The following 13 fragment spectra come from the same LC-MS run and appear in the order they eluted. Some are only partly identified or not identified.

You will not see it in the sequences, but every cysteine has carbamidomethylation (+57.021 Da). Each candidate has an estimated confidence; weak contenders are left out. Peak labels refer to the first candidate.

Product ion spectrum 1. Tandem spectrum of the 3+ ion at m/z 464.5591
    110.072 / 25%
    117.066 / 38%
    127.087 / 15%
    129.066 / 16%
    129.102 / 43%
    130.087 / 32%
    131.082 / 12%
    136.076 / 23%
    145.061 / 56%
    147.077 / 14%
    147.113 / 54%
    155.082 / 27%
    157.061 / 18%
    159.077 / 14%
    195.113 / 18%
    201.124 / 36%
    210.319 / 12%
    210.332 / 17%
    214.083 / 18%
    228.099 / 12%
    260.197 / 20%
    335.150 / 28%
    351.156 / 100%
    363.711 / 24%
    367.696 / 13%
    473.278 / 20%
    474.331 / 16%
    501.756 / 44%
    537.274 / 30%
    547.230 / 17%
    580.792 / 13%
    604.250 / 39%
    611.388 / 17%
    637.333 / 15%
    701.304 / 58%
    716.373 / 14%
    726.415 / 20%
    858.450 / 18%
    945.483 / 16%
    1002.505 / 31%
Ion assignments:
  110.072 imm H
  117.066 a2
  129.066 int. AG
  129.102 y1-H2O
  130.087 y1-NH3
  131.082 int. SA-CO
  145.061 b2
  147.113 y1
  159.077 int. SA
  214.083 b3-H2O
  260.197 y2
  474.331 y4
  501.756 y9++
  537.274 y10++
  580.792 y11++
  611.388 y5
  858.450 y7
  945.483 y8
  1002.505 y9
Top candidate: SGSSAGSSCHTILK, probability 99%
Molecular formula: C55H94N18O22S | Protein match: Keratin, type II cytoskeletal 78 (KRT78, Q8N1N4) | Order taken from the database: S1-G2, S8-C9, T11-I12

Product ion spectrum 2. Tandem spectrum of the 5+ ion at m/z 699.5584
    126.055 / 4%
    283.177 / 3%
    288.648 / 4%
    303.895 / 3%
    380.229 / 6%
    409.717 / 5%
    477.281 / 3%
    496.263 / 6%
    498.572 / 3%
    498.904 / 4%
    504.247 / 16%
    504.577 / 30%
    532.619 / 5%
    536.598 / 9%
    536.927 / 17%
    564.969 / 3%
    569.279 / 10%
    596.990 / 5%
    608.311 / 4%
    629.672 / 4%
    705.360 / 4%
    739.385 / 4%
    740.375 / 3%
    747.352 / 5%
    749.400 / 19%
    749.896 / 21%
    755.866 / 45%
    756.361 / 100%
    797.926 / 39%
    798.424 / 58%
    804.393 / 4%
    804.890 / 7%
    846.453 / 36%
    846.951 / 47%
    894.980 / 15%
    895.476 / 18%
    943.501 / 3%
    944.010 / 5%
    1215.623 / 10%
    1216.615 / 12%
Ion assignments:
  283.177 int. PGK
  288.648 b6-NH3++
  380.229 int. PPGK
  409.717 b8++
  477.281 int. PPPGK
  496.263 b5
  504.577 b15+++
  536.927 b16+++
  569.279 b17+++
  596.990 y18+++
  608.311 y12++
  739.385 y7
  747.352 b15-H2O++
  749.400 y15++
  749.896 y15++ 13C
  756.361 b15++
  797.926 y16++
  798.424 y16++ 13C
  804.890 b16++
  846.453 y17++
  846.951 y17++ 13C
  894.980 y18++
  895.476 y18++ 13C
  943.501 y19++
  944.010 y19++ 13C
  1215.623 y12
Top candidate: GRPQGPPQQGGHQ[Deamidated]QGPPPPPPGKPQGPPPQGGRPQ, probability 25%; alternatively GRPQGPPQQ[Deamidated]GGHQQGPPPPPPGKPQGPPPQGGRPQ, probability 25%; alternatively GRPQGPPQQGGHQQ[Deamidated]GPPPPPPGKPQGPPPQGGRPQ, probability 20%; alternatively GRPQGPPQQGGHQQGPPPPPPGKPQGPPPQGGRPQ selected as M+1, probability 10%

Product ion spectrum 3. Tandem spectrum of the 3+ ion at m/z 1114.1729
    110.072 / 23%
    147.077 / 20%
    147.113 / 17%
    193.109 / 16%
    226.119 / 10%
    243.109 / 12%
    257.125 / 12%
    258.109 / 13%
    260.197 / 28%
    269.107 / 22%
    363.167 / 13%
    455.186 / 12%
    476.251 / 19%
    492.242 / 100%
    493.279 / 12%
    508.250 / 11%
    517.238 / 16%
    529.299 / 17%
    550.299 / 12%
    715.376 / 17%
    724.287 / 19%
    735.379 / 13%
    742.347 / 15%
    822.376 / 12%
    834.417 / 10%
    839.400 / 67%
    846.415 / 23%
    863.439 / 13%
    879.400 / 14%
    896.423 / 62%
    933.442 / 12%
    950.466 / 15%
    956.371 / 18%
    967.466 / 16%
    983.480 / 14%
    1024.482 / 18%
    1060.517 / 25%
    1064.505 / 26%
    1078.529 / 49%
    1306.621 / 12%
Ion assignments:
  147.077 y1
  226.119 int. QP
  243.109 int. NQ
  257.125 y2-H2O
  258.109 y2-NH3
  363.167 b4-NH3
  476.251 b5-NH3
  493.279 b5
  508.250 int. PQQGP
  517.238 y5
  550.299 b6
  735.379 b8
  742.347 y7
  822.376 y8-NH3
  839.400 y8
  846.415 b9-NH3
  863.439 b9
  879.400 y9-NH3
  896.423 y9
  933.442 b10-NH3
  950.466 b10
  1024.482 y10
  1060.517 b11-H2O
  1078.529 b11
  1306.621 y13
Top candidate: QGPPLGGQQSQPSAGDGNQDDGPQQGPPQQGGQQ, probability 90%
Molecular formula: C134H206N46O55 | Order taken from the database: Q1-L5, G7-Q8, P12-D21, G22-Q24, P28-Q29, Q30-Q33

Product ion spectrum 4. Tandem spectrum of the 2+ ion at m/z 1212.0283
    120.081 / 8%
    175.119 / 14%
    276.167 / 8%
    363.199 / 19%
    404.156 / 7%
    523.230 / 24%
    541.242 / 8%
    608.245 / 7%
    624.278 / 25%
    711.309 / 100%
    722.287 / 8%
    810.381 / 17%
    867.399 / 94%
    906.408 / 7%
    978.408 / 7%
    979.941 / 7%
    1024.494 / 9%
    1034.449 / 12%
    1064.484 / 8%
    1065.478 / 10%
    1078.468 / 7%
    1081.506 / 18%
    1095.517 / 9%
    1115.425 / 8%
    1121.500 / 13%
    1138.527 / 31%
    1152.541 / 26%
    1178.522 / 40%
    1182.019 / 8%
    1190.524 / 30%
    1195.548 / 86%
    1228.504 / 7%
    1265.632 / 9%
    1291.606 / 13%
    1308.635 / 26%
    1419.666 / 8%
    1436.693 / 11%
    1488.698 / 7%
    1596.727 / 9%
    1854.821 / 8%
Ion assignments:
  120.081 imm F
  175.119 y1
  276.167 y2
  363.199 y3
  404.156 b5-H2O
  523.230 y4
  608.245 b7-H2O
  624.278 y5
  711.309 y6
  722.287 b9-H2O
  810.381 y7
  867.399 y8
  1024.494 y9
  1064.484 y10-NH3
  1078.468 y23-NH3++
  1081.506 y10
  1115.425 b12
  1121.500 y11-NH3
  1138.527 y11
  1178.522 y12-NH3
  1195.548 y12
  1228.504 b13
  1291.606 y13-NH3
  1308.635 y13
  1419.666 y14-NH3
  1436.693 y14
  1596.727 y15
  1854.821 y19
Top candidate: SYGGGFGGGSCQLGGGR[Deamidated]GVSTCSTR, probability 99%
Molecular formula: C96H151N33O37S2 | Protein match: Keratin, type I cytoskeletal 13 (KRT13, P13646) | Order taken from the database: S1-F6, G7-S10

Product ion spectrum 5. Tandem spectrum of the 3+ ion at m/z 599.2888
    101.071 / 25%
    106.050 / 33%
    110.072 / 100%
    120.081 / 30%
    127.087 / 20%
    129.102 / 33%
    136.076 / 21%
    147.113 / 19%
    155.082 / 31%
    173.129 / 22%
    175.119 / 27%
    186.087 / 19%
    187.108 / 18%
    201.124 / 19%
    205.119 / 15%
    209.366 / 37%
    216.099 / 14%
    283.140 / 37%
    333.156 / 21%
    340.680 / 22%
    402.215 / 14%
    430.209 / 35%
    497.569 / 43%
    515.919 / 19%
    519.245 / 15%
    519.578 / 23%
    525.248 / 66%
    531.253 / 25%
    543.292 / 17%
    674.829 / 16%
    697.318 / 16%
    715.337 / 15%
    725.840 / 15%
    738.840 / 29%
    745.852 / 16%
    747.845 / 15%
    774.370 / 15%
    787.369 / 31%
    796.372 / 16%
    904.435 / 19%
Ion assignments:
  101.071 imm Q
  106.050 y1
  110.072 imm H
  120.081 imm F
  127.087 a2
  155.082 b2
  173.129 int. TV-CO
  186.087 int. GQ
  187.108 y2-H2O
  201.124 int. TV
  205.119 y2
  216.099 int. TN
  283.140 b3
  333.156 int. GQF
  340.680 b6++
  402.215 a4
  430.209 b4
  543.292 b5
  674.829 y13-H2O++
  715.337 y8
  745.852 b14++
  787.369 b15-H2O++
  796.372 b15++
Top candidate: PGQFIHTNWTGHGGTVS, probability 99%
Molecular formula: C80H114N24O24 | Protein match: 6-phosphogluconate dehydrogenase, decarboxylating (PGD, P52209) | Order taken from the database: P1-G2, T7-W9, T10-G14

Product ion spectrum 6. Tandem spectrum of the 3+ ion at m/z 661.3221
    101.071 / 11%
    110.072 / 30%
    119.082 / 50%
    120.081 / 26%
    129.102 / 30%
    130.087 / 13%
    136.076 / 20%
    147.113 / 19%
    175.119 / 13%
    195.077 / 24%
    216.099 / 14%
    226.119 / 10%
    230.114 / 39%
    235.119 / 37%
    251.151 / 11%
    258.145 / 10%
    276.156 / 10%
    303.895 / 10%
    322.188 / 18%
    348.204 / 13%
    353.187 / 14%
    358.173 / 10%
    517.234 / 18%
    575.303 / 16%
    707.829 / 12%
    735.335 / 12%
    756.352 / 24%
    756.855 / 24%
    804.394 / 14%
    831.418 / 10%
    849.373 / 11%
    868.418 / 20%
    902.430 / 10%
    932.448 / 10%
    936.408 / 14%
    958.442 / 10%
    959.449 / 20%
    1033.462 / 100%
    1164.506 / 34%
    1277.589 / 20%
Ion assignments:
  101.071 imm Q
  110.072 imm H
  129.102 y1-H2O
  130.087 y1-NH3
  147.113 y1
  230.114 b2
  235.119 int. PH
  251.151 int. HL
  258.145 y2-H2O
  276.156 y2
  348.204 int. LPH
  353.187 b6++
  358.173 b3
  517.234 y9++
  575.303 y5
  707.829 y12++
  735.335 y6
  756.352 y13++
  756.855 y13++ 13C
  849.373 y7
  868.418 y15-NH3++
  936.408 y8
  1033.462 y9
  1164.506 y10
  1277.589 y11
Top candidate: TQQLPHLMPSNCGLEEK, probability 99%
Molecular formula: C83H136N24O28S2 | Protein match: Protein S100-A14 (S100A14, Q9HCY8) | Order taken from the database: T1-Q2, G13-E15

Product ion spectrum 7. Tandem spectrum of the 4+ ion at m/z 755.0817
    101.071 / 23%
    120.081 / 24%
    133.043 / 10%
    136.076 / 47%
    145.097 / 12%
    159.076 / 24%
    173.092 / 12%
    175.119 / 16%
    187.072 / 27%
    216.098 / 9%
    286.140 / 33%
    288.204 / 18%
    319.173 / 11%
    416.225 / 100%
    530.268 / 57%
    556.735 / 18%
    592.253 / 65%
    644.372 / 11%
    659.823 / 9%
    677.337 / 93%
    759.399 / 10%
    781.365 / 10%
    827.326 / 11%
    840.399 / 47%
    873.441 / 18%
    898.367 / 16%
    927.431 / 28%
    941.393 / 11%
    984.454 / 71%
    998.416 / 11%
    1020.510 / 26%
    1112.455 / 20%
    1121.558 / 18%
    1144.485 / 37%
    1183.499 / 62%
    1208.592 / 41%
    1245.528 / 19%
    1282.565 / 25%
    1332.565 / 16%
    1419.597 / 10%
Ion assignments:
  120.081 imm F
  133.043 imm C(cam)
  136.076 imm Y
  159.076 a2
  175.119 y1
  187.072 b2
  216.098 int. SAG
  286.140 b3
  319.173 y3
  416.225 y4
  530.268 y5
  556.735 b10++
  592.253 b11++
  677.337 y6
  781.365 b7
  840.399 y7
  927.431 y8
  941.393 b8
  984.454 y9
  998.416 b9
  1112.455 b10
  1144.485 y10
  1183.499 b11
  1245.528 y11
  1282.565 b12
  1332.565 y12
  1419.597 y13
Top candidate: DAVINHMCGNAVSAGTSSTCGSYFNPGSR, probability 99%
Molecular formula: C122H189N39O45S3 | Order taken from the database: D1-A2, I4-M7, S13-T16, G27-S28

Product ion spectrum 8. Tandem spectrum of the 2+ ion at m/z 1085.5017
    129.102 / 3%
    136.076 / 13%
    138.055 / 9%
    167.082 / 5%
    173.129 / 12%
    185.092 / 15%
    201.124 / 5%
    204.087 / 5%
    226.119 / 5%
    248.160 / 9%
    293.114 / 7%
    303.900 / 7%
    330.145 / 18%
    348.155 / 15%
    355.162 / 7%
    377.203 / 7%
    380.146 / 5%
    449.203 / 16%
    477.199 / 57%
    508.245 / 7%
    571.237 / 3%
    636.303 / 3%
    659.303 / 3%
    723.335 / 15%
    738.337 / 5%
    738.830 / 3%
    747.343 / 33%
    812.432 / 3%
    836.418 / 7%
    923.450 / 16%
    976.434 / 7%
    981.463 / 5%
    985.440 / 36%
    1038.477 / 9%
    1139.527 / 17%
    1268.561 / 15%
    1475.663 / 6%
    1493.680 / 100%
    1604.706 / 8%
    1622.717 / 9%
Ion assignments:
  129.102 y1-H2O
  136.076 imm Y
  167.082 int. PS-H2O
  173.129 a2
  185.092 int. PS
  201.124 b2
  226.119 int. PQ
  248.160 y2
  293.114 int. YE
  330.145 int. PSY-H2O
  348.155 int. PSY
  355.162 int. EPQ
  377.203 y3
  380.146 int. SYE
  477.199 int. PSYE
  508.245 y4
  571.237 int. PQETD
  636.303 y5
  659.303 b6-H2O
  723.335 y6
  738.337 y13-H2O++
  738.830 y13-NH3++
  747.343 y13++
  836.418 y7
  923.450 y8
  976.434 y17-H2O++
  985.440 y17++
  1038.477 y9
  1139.527 y10
  1268.561 y11
  1475.663 y13-H2O
  1493.680 y13
  1604.706 y14-H2O
  1622.717 y14
Top candidate: SIPSYEPQETDSLSQMETK, probability 99%
Molecular formula: C91H144N22O37S | Protein match: Periplakin (PPL, O60437) | Order taken from the database: S1-I2, P3-Y5, P7-Q8, T18-K19

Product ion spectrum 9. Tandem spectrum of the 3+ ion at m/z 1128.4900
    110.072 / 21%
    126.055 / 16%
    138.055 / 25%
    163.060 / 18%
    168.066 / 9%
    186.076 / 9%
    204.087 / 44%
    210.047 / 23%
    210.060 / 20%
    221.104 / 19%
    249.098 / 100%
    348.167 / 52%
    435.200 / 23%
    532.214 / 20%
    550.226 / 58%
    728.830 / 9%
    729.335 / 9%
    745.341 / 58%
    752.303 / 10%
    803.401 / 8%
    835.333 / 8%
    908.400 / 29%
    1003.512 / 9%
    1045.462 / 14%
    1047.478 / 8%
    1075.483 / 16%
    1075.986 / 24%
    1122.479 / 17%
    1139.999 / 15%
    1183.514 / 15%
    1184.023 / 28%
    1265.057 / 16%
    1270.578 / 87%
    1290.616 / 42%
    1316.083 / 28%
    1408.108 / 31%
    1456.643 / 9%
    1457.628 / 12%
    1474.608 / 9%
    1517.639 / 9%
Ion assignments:
  110.072 imm H
  249.098 b2-H2O
  348.167 b3-H2O
  435.200 b4-H2O
  550.226 b5-H2O
  728.830 y12++
  729.335 y12++ 13C
  745.341 y7
  908.400 y8
  1045.462 y9
  1075.483 y19++
  1075.986 y19++ 13C
  1122.479 p-H2O+++
  1139.999 y20++
  1183.514 y21++
  1184.023 y21++ 13C
  1265.057 y22++
  1270.578 y11
  1456.643 y12
  1457.628 b13-H2O
Top candidate: Q[Deamidated]HVSDWTYSEGALDEAHWPQHYPACGGQR, probability 90%
Molecular formula: C148H203N43O48S | Protein match: Carbonic anhydrase 6 (CA6, P23280) | Order taken from the database: Q1-T7, G11-H17, P19-Q20, P23-R29

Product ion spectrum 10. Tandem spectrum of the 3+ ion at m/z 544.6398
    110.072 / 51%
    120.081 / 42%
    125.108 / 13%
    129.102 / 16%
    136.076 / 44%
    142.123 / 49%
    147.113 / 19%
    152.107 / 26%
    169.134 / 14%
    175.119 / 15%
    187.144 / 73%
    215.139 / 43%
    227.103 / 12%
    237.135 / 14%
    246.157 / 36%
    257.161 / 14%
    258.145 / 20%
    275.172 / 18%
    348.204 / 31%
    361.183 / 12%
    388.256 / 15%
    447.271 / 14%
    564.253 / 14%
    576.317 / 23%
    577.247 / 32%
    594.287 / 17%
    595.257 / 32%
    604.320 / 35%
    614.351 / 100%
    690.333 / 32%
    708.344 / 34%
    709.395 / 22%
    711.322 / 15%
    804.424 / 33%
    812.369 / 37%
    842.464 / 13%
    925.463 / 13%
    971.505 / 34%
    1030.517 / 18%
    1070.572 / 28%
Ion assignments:
  110.072 imm H
  129.102 y1-H2O
  147.113 y1
  187.144 a2
  215.139 b2
  227.103 int. PE
  237.135 int. HV
  257.161 y2-H2O
  258.145 y2-NH3
  275.172 y2
  348.204 int. PLH
  388.256 y3
  447.271 int. PLHV
  576.317 int. PLHVE
  604.320 y10++
  614.351 y5
  709.395 y12++
  842.464 y7
  971.505 y8
  1070.572 y9
Top candidate: LTPLHVEIDPEIQK, probability 99%
Molecular formula: C74H122N18O23 | Protein match: Keratin, type II cytoskeletal 4 (KRT4, P19013) | Order taken from the database: L1-T2, P3-L4, I8-D9, P10-E11

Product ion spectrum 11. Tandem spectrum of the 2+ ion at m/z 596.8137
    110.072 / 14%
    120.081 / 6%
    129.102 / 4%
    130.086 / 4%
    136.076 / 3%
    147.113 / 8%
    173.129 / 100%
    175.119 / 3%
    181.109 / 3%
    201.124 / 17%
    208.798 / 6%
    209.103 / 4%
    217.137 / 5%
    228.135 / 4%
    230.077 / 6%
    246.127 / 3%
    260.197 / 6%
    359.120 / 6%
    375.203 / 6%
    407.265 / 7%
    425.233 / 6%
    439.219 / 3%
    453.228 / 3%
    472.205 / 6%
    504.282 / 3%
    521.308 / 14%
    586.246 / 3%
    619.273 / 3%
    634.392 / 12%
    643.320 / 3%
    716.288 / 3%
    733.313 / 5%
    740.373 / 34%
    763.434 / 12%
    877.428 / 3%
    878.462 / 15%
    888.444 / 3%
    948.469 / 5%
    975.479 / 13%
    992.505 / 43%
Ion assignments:
  120.081 imm F
  129.102 y1-H2O
  130.086 y1-NH3
  147.113 y1
  173.129 a2
  201.124 b2
  228.135 int. LN
  230.077 int. ND
  260.197 y2
  359.120 int. NDE
  375.203 int. INF
  407.265 y3
  472.205 int. LNDE
  504.282 y4-NH3
  521.308 y4
  634.392 y5
  763.434 y6
  878.462 y7
  975.479 y8-NH3
  992.505 y8
Top candidate: SLNDEINFLK, probability 99%
Molecular formula: C53H85N13O18 | Protein match: Keratin, type II cytoskeletal 4 (KRT4, P19013) | Order taken from the database: S1-L2

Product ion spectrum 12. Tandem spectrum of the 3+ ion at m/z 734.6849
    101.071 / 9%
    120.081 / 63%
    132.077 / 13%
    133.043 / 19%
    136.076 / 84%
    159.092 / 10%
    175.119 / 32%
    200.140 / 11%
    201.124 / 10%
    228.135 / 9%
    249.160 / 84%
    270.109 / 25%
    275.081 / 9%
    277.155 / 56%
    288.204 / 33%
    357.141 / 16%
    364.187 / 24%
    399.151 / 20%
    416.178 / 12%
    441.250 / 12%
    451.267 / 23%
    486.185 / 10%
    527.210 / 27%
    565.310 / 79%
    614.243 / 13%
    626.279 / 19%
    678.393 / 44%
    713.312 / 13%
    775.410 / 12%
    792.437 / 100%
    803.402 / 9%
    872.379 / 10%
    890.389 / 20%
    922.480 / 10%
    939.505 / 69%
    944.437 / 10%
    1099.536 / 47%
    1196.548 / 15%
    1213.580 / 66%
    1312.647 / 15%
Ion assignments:
  101.071 imm Q
  120.081 imm F
  133.043 imm C(cam)
  136.076 imm Y
  175.119 y1
  200.140 int. QV-CO
  201.124 int. LS
  228.135 int. QV
  249.160 a2
  270.109 int. PGD
  275.081 int. NC
  277.155 b2
  288.204 y2
  357.141 int. SPGD
  364.187 b3
  399.151 int. PGDE
  451.267 y3
  527.210 int. PGDEQ
  565.310 y4
  626.279 int. PGDEQV
  678.393 y5
  775.410 y6-NH3
  792.437 y6
  872.379 b8-H2O
  890.389 b8
  922.480 y7-NH3
  939.505 y7
  1099.536 y8
  1196.548 y9-NH3
  1213.580 y9
  1312.647 y10
Top candidate: YLSPGDEQVNCFNINYLR, probability 99%
Molecular formula: C97H144N26O31S | Protein match: Extracellular matrix protein 1 (ECM1, Q16610) | Order taken from the database: Y1-L2, P4-Q8

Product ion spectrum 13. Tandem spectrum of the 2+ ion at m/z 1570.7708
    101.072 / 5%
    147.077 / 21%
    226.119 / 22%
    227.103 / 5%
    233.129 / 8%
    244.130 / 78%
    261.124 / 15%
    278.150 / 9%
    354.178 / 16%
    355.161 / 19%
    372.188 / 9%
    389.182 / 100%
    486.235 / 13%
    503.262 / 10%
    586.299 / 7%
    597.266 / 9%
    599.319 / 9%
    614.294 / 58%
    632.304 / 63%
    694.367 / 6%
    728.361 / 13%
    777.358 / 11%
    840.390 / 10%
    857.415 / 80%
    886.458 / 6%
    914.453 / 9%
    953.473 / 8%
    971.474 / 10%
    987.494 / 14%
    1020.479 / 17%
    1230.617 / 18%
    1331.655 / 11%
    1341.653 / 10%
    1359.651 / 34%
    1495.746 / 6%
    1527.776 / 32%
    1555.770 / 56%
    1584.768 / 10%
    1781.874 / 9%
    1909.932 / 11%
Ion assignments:
  101.072 imm Q
  147.077 y1
  226.119 y2-H2O
  227.103 y2-NH3
  233.129 int. PY-CO
  244.130 y2
  261.124 int. PY
  354.178 y3-H2O
  355.161 y3-NH3
  372.188 y3
  389.182 int. PYQ
  486.235 int. PYQP
  599.319 int. PLYPQ
  614.294 int. PQPYQ
  632.304 y5
  694.367 b6
  728.361 int. PEQPLY
  840.390 y7-NH3
  857.415 y7
  886.458 a8
  914.453 b8
  971.474 b9
  1020.479 y8
  1230.617 y10
  1331.655 a12
  1359.651 b12
  1527.776 a14
  1555.770 b14
  1584.768 y13
  1781.874 b16
  1909.932 b17
Top candidate: IGRFGYGYGPYQPVPEQPLYPQPYQPQ selected as M+1, probability 90%
Molecular formula: C150H207N35O40 | Protein match: Statherin (STATH, P02808) | Order taken from the database: I1-Y6, G7-Y8, P10-Q12, P13-V14, P15-E16, P18-L19, P21-Q22, P23-Y24

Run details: Origin (species): Homo sapiens. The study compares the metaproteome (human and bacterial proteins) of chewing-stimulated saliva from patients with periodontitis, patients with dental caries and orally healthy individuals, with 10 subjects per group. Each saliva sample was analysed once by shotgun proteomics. Sample details: material: stimulated saliva; extract: LysC and trypsin digest; method: nano-LC C18 reversed phase, Q Exactive HF, top12 DDA HCD. The method of fragmentation was HCD.